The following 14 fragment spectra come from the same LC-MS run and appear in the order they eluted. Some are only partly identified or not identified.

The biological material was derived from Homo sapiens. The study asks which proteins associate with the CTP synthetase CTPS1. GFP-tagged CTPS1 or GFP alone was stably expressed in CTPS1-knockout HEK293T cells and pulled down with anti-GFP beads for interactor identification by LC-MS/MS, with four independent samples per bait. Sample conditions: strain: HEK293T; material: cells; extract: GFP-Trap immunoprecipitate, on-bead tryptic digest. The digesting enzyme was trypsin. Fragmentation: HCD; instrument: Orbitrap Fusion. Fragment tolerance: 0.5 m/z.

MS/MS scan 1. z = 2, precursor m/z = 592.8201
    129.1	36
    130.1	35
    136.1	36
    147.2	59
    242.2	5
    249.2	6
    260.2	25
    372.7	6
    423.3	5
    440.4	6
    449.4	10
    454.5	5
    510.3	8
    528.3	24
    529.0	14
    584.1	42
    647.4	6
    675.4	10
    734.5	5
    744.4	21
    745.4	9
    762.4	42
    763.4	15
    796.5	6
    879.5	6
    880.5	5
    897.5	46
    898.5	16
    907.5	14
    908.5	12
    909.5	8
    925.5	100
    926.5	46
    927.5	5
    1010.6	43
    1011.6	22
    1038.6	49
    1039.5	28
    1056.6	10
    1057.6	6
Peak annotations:
mz,ion
147.2,y1 +K
260.2,y2 +L
423.3,y3 +Y
510.3,y4 +S
528.3,y8 2+
675.4,b5
762.4,b6 +S
925.5,b7 +Y
1038.6,b8 +L
129.1,y1-H2O
242.2,y2-H2O
744.4,b6-H2O
372.7,b6-H2O 2+
907.5,b7-H2O
249.2,a2
647.4,a5
584.1,parent-H2O 2+
136.1,immonium Y
745.4,b6-H2O isotope
763.4,b6 isotope
926.5,b7 isotope
1039.5,b8 isotope
Rank 1: EFREISYLK [99%]
Error: +1.6 ppm
Protein match: Poly [ADP-ribose] polymerase 1 (PARP1, P09874)
Location: 338-346
Neutral mass: 1183.626 Da
Stretches of unproven order: F2-I5

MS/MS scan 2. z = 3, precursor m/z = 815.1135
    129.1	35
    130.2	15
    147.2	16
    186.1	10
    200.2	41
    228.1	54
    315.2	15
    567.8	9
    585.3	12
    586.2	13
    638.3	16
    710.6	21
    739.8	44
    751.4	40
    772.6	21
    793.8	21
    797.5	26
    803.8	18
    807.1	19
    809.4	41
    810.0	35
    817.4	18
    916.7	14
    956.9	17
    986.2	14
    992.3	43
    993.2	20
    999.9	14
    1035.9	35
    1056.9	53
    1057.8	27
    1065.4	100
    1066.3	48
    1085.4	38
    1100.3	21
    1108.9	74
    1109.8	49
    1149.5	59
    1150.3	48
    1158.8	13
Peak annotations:
mz,ion
147.2,y1 +K
1065.4,y20 2+
710.6,y20 3+
1108.9,y21 2+ +S
739.8,y21 3+
228.1,b2 +NL
315.2,b3 +S
793.8,b15 2+
999.9,b19 2+
1056.9,b20 2+ +L
1149.5,b22 2+ +GK
129.1,y1-H2O
200.2,a2
1085.4,y10 or b21 2+
809.4,parent-H2O 3+
Rank 1: NLSPSFSRPASTIARPNMALGKK [90%]
Error: +0.9 ppm
Protein match: Lysine-rich nucleolar protein 1 (KNOP1, Q1ED39)
Location: 385-407
Neutral mass: 2442.319 Da
Stretches of unproven order: N1-L2, P4-R15, P16-A19, G21-K22

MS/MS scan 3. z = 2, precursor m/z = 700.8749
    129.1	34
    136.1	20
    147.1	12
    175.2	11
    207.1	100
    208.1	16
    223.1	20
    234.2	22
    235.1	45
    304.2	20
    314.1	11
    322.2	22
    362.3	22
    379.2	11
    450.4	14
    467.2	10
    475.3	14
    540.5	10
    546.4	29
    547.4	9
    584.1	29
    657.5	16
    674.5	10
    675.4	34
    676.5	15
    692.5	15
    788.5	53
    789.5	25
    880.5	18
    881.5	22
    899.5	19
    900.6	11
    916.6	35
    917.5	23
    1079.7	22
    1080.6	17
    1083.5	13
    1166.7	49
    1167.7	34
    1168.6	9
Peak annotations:
mz,ion
147.1,y1 +K
234.2,y2 +S
362.3,y3 +K
475.3,y4 +L
546.4,y5 +A
675.4,y6 +E
788.5,y7 +L
916.6,y8 +Q
1079.7,y9 +Y
540.5,y9 2+
1166.7,y10 +S
584.1,y10 2+
235.1,b2 +SF
322.2,b3 +S
129.1,y1-H2O
899.5,y8-NH3
304.2,b3-H2O
467.2,b4-H2O
207.1,a2
657.5,y11 2+ or y6-H2O
136.1,immonium Y
547.4,y5 isotope
676.5,y6 isotope
789.5,y7 isotope
900.6,y8-NH3 isotope
917.5,y8 isotope
1080.6,y9 isotope
Rank 1: SFSYQLEALKSK [99%]
Error: +0.4 ppm
Protein match: Ubiquitin carboxyl-terminal hydrolase 36 (USP36, Q9P275)
Location: 48-59
Neutral mass: 1399.735 Da
Stretches of unproven order: S1-F2

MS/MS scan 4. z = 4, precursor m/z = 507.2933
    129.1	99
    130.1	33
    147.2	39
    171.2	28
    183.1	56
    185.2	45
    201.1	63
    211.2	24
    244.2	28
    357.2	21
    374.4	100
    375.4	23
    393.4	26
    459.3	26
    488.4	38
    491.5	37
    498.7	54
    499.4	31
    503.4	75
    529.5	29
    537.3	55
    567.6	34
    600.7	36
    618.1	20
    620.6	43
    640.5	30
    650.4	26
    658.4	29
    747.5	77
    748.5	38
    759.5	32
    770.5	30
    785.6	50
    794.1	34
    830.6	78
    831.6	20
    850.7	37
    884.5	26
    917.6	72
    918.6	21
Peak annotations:
mz,ion
147.2,y1 +K
374.4,y3 +NI
537.3,y4 +Y
650.4,y5 +I
747.5,y6 +P
884.5,y7 +H
499.4,y8 2+ +I
620.6,y10 2+ +KN
491.5,y12 3+ +TM
794.1,y13 2+ +D
850.7,y14 2+ +L
567.6,y14 3+
600.7,y15 3+ +V
640.5,b11 2+
129.1,y1-H2O
357.2,y3-NH3
211.2,b2-NH3
770.5,b7-NH3
375.4,y3 isotope
748.5,y6 isotope
Rank 1: KVVLDTMKNIHPIYNIK [99%]
Error: -0.2 ppm
Protein match: KRR1 small subunit processome component homolog (KRR1, Q13601)
Location: 204-220
Neutral mass: 2025.144 Da
Stretches of unproven order: K1-V2, T6-M7, K8-N9, N15-I16

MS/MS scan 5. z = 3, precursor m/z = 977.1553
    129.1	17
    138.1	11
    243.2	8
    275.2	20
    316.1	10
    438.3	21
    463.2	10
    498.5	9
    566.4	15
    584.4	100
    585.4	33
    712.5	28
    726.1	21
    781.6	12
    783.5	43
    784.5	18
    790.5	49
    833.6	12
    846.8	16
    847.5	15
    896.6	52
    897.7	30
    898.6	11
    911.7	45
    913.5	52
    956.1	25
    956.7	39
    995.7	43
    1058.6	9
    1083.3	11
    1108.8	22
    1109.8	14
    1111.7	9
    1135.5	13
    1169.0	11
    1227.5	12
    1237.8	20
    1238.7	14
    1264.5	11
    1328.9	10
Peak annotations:
mz,ion
275.2,y2 +KK
138.1,y2 2+
584.4,y5 +PPD
712.5,y6 +K
783.5,y7 +A
896.6,y8 +L
995.7,y9 +V
498.5,y9 2+
1108.8,y10 +I
1237.8,y11 +E
833.6,y15 2+
1083.3,y19 2+
1111.7,y20 2+ +G
1169.0,y21 2+ +N
463.2,b4
1135.5,b10
1264.5,b11 +E
726.1,b13 2+ +GE
790.5,b14 2+ +E
846.8,b15 2+ +I
911.7,b16 2+ +E
129.1,y1-H2O
566.4,y5-H2O
316.1,b3-H2O
781.6,b14-H2O 2+
585.4,y5 isotope
784.5,y7 isotope
897.7,y8 isotope
1238.7,y11 isotope
Rank 1: AM[+15.9949]DEMNGKEIEGEEIEIVLAKPPDKK [85%] or AMDEM[+15.9949]NGKEIEGEEIEIVLAKPPDKK [10%]
Error: -0.7 ppm
Protein match: Heterogeneous nuclear ribonucleoprotein R (HNRNPR, O43390)
Location: 390-415
Neutral mass: 2928.444 Da
Stretches of unproven order: A1-E4, K8-I10, G12-E13, P22-D24

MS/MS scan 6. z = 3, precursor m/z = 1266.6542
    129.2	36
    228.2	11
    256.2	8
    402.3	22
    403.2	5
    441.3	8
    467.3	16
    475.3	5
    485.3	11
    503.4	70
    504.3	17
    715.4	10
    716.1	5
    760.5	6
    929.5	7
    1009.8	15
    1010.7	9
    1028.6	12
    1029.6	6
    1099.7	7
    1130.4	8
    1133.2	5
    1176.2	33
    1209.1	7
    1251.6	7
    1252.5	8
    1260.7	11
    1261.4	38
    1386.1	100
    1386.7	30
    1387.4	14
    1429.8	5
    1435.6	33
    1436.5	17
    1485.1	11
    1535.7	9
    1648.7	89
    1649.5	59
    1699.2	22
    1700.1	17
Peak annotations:
mz,ion
475.3,y4
760.5,y7 +PTS
1429.8,y13
715.4,y13 2+
1009.8,y19 2+
1130.4,y21 2+ +LQ
1251.6,y23 2+ +LE
1386.1,y26 2+ +PTA
1435.6,y27 2+ +V
1485.1,y28 2+ +V
1535.7,y29 2+ +T
1648.7,y31 2+ +PE
1699.2,y32 2+ +T
1133.2,y32 3+
402.3,b4
503.4,b5 +T
929.5,b9
1028.6,b10 +V
256.2,b3-H2O
485.3,b5-H2O
1260.7,parent-H2O 3+
403.2,b4 isotope
504.3,b5 isotope
1029.6,b10 isotope
Rank 1: SSVKTPETVVPTALELQPSTSTDRPVTSEPTSQATR [90%]
Error: +2.0 ppm
Protein match: Mediator of DNA damage checkpoint protein 1 (MDC1, Q14676)
Location: 1194-1229
Neutral mass: 3796.941 Da
Stretches of unproven order: S1-K4, P6-E7, P11-A13, L14-E15, L16-Q17, P18-D23, R24-E29, P30-S32, Q33-R36

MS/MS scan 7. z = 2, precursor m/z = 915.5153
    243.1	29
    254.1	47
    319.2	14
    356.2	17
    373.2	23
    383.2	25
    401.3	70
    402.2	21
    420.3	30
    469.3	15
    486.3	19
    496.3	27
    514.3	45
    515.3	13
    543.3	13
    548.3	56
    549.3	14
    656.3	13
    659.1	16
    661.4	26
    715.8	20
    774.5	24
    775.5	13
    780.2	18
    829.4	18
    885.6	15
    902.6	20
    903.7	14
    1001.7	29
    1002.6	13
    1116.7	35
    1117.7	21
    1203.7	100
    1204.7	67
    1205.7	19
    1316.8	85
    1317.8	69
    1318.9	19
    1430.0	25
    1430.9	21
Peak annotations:
mz,ion
319.2,y3 +GDK
420.3,y4 +T
548.3,y5 +K
661.4,y6 +I
774.5,y7 +L
902.6,y8 +Q
1001.7,y9 +V
1116.7,y10 +D
1203.7,y11 +S
1316.8,y12 +L
659.1,y12 2+
1430.0,y13 +I
715.8,y13 2+
780.2,y14 2+ +E
401.3,b4
514.3,b5 +I
829.4,b8 +LSD
885.6,y8-NH3
254.1,b3-H2O
383.2,b4-H2O
496.3,b5-H2O
373.2,a4
486.3,a5
515.3,b5 isotope
549.3,y5 isotope
775.5,y7 isotope
903.7,y8 isotope
1002.6,y9 isotope
1117.7,y10 isotope
1204.7,y11 isotope
1317.8,y12 isotope
1430.9,y13 isotope
Rank 1: GTIEILSDVQLIKTGDK [99%]
Error: +0.8 ppm
Neutral mass: 1829.016 Da
Stretches of unproven order: G1-I3, G15-K17

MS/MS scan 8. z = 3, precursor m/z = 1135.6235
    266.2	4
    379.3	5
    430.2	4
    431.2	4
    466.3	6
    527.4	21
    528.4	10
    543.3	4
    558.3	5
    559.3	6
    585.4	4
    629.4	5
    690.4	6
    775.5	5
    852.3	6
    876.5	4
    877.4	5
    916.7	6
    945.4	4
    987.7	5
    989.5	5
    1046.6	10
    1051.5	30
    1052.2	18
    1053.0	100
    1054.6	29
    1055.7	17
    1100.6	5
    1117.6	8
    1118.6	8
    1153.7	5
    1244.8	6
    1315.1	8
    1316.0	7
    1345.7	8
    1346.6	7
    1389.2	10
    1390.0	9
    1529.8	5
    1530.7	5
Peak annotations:
mz,ion
430.2,y4
527.4,y5 +P
1054.6,y10
1153.7,y11 +V
1345.7,y25 2+
1389.2,y26 2+ +S
987.7,y28 3+ +AI
629.4,b6
1046.6,y30-H2O 3+
1117.6,b21-H2O 2+
1118.6,b21-NH3 2+
528.4,y5 isotope
1055.7,y10 isotope
Rank 1: YSPPAISPLVSEKQVEVKEGLVPVSEDPVAIK [60%] or none of these [40%]
Neutral mass: 3403.849 Da

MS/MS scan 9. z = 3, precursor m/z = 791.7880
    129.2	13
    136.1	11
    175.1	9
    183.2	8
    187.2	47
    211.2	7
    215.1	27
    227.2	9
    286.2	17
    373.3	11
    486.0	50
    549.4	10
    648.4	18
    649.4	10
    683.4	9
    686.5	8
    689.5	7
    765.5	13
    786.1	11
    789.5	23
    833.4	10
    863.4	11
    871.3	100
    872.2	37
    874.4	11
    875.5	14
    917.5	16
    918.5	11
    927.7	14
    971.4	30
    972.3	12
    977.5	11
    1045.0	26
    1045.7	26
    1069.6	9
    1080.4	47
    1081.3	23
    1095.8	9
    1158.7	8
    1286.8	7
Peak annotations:
mz,ion
175.1,y1 +R
789.5,y7
917.5,y8 +Q
1045.7,y9 +K
1158.7,y10 +L
1286.8,y11 +Q
871.3,y15 2+
927.7,y16 2+ +I
971.4,y17 2+ +S
1045.0,y18 2+ +F
1080.4,y19 2+ +A
215.1,b2 +TL
286.2,b3 +A
187.2,a2
786.1,parent-H2O 3+
918.5,y8 isotope
Rank 1: TLAFSIPILMQLKQPANKGFR [99%]
Error: +0.8 ppm
Protein match: Probable ATP-dependent RNA helicase DDX52 (DDX52, Q9Y2R4)
Location: 216-236
Neutral mass: 2372.342 Da
Stretches of unproven order: T1-L2, P7-M10, P15-F20

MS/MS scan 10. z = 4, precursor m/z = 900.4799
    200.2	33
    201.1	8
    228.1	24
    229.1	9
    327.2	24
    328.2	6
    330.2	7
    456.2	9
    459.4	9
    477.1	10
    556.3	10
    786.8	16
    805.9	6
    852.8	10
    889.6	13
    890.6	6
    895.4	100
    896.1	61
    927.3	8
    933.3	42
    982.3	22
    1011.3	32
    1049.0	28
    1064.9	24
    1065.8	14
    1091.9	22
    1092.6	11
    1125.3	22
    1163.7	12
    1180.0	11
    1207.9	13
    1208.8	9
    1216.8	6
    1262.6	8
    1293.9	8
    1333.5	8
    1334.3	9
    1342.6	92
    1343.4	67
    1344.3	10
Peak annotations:
mz,ion
1216.8,y10
852.8,y15 2+
1064.9,y19 2+
1207.9,y22 2+ +TGK
805.9,y22 3+
1293.9,y24 2+ +GD
1342.6,y25 2+ +P
895.4,y25 3+
933.3,y26 3+ +L
1011.3,y28 3+ +SF
1049.0,y29 3+ +L
1091.9,y30 3+ +E
228.1,b2 +NL
327.2,b3 +V
456.2,b4 +E
200.2,a2
896.1,parent-H2O 4+
Rank 1: NLVELSFLPGDTGKPDVLSASLEGQLTKQEERK [90%]
Error: +0.4 ppm
Protein match: Protein RRP5 homolog (PDCD11, Q14690)
Location: 1389-1421
Neutral mass: 3597.890 Da
Stretches of unproven order: N1-L2, S6-F7, G10-D11, T12-K14, P15-L18, S19-E23, G24-K33

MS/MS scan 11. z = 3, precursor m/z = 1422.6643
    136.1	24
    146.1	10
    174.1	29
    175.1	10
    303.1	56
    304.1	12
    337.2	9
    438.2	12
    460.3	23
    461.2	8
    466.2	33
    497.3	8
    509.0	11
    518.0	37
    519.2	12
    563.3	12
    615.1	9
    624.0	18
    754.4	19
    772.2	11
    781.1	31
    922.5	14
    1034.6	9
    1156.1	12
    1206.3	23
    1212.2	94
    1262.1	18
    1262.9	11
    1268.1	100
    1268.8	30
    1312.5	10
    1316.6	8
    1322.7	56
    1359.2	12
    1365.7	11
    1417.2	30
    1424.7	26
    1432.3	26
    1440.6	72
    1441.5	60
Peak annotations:
mz,ion
175.1,y1 +R
460.3,y3 +RE
1034.6,y8
518.0,y8 2+
624.0,y10 2+ +PD
781.1,y13 2+ +GQE
1312.5,y23 2+
922.5,y25 3+ +AA
1440.6,y27 2+ +GG
174.1,b1 +[+42.0106]-M
303.1,b2 +E
466.2,b3 +Y
563.3,b4 +P
146.1,a1
438.2,a3
136.1,immonium Y
461.2,y3 isotope
Rank 1: [+42.0106]-MEYPAPATVQAADGGAAGPYSSSELLEGQEPDGVRFDRER [90%]
Error: +2.4 ppm
Protein match: Zinc finger protein 346 (ZNF346, Q9UL40)
Location: 1-40
Neutral mass: 4264.971 Da
Stretches of unproven order: A5-D13, G18-E27, G28-E30, P31-D32, G33-D37, R38-E39

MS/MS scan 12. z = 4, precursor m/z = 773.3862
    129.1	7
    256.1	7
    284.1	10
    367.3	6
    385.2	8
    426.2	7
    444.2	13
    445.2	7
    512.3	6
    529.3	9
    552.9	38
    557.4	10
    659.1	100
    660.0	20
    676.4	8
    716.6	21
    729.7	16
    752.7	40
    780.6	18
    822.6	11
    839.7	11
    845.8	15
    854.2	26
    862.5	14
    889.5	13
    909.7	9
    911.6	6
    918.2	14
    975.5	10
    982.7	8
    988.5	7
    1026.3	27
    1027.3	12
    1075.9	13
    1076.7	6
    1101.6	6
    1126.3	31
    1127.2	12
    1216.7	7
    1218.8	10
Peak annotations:
mz,ion
529.3,y4
552.9,y11 2+
659.1,y13 2+ +PD
716.6,y14 2+ +D
780.6,y15 2+ +Q
854.2,y16 2+ +F
918.2,y17 2+ +Q
982.7,y18 2+ +E
1026.3,y19 2+ +S
1075.9,y20 2+ +V
1126.3,y21 2+ +T
444.2,b5
557.4,b6 +I
256.1,y2-H2O
512.3,y4-NH3
426.2,b5-H2O
845.8,y23 3+ or y16-NH3 2+
Rank 1: ASGDLIPWTVSEQFQDPDFGGLSGGRVVR [99%]
Error: -1.6 ppm
Protein match: RNA cytidine acetyltransferase (NAT10, Q9H0A0)
Location: 600-628
Neutral mass: 3089.516 Da
Stretches of unproven order: A1-L5, P7-W8, P17-D18, F19-G25, R26-R29

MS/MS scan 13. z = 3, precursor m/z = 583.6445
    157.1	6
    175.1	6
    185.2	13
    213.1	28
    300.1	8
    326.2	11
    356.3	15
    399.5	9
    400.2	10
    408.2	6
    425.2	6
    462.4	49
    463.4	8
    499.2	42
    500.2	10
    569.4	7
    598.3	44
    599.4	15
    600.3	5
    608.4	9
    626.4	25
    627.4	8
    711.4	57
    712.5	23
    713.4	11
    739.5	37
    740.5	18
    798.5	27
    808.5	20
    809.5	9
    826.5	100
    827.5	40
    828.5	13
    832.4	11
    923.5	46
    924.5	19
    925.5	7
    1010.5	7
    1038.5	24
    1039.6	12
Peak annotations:
mz,ion
175.1,y1 +R
425.2,y3 +YS
213.1,y3 2+
923.5,y8
462.4,y8 2+
1038.5,y9 +D
711.4,b8
356.3,b8 2+
826.5,b9 +D
157.1,y1-H2O
408.2,y3-NH3
808.5,b9-H2O
712.5,b8 isotope
809.5,b9-H2O isotope
827.5,b9 isotope
924.5,y8 isotope
1039.6,y9 isotope
Rank 1: VVLTGIGADEQLAGYSR [80%] or none of these [20%]
Neutral mass: 1747.912 Da

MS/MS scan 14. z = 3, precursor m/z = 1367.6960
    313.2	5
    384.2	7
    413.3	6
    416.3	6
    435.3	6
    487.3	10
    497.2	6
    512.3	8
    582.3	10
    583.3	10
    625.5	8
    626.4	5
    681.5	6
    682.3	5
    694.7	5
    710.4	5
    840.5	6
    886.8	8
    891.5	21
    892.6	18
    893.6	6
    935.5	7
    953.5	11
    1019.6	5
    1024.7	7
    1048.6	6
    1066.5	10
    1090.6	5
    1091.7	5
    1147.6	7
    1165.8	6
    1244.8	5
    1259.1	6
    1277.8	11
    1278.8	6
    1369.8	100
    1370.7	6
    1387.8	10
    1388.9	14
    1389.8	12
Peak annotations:
mz,ion
435.3,y4
582.3,y5 +F
681.5,y6 +V
891.5,y8 +PL
1019.6,y9 +Q
1090.6,y10 +A
1387.8,y13 +PSL
413.3,b4
512.3,b5 +V
625.5,b6 +L
1024.7,b10
1369.8,y13-H2O
1091.7,y21-H2O 2+
1370.7,y13-H2O isotope
Rank 1: IDLAVLLGKTPSTM[+15.9949]ENDSSNLDPSQAPSLAQPLVFSNSK [90%]
Error: +0.9 ppm
Protein match: Ubiquitin-associated protein 2-like (UBAP2L, Q14157)
Location: 282-320
Neutral mass: 4100.066 Da
Stretches of unproven order: I1-A4, L7-T10, P11-A26, P27-L29, P32-L33, S36-K39